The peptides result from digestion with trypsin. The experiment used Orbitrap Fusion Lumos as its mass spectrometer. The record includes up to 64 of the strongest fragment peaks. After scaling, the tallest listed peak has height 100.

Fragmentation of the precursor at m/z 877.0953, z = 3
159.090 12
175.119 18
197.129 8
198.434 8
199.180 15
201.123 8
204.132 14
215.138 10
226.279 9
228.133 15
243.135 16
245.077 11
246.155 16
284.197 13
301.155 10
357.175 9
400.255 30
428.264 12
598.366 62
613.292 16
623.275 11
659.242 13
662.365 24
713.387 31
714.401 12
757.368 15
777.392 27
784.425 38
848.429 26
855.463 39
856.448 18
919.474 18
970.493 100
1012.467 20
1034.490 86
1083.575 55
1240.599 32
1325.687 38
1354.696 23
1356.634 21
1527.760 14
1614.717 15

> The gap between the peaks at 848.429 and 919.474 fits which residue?
Subtraction gives 71.045, which matches the residue mass of alanine (A) (71.037).

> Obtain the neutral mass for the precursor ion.
2628.264 Da, found by subtracting 1.00728 from the m/z and multiplying the difference by 3.

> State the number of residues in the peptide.
24 residues long.

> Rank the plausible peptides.
IENQQGIDNLDEIIDAADGIM(+15.99)VAR
Probability correct: 99%

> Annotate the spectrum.
175.12 is y1 | 246.16 is y2 | 662.37 is y6 | 777.39 is y7 | 848.43 is y8 | 919.47 is y9 | 1034.49 is y10 | 243.14 is b2 | 357.18 is b3 | 613.29 is b5 | 1012.47 is b9 | 428.26 is y4-CH4SO | 598.37 is y6-CH4SO | 784.43 is y8-CH4SO | 855.46 is y9-CH4SO | 970.49 is y10-CH4SO | 1083.58 is y11-CH4SO | 215.14 is a2

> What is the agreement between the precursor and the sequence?
Since the calculated m/z is 877.0973, the error works out to -2.3 ppm.

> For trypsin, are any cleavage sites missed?
No missed sites.

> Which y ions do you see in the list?
y1, y2, y6, y7, y8, y9 and y10.

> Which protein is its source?
Pyruvate kinase (g.17756, A0A1B6F736, Cuerna arida), residues 334 to 357; it is shared, with other genes numbering 2.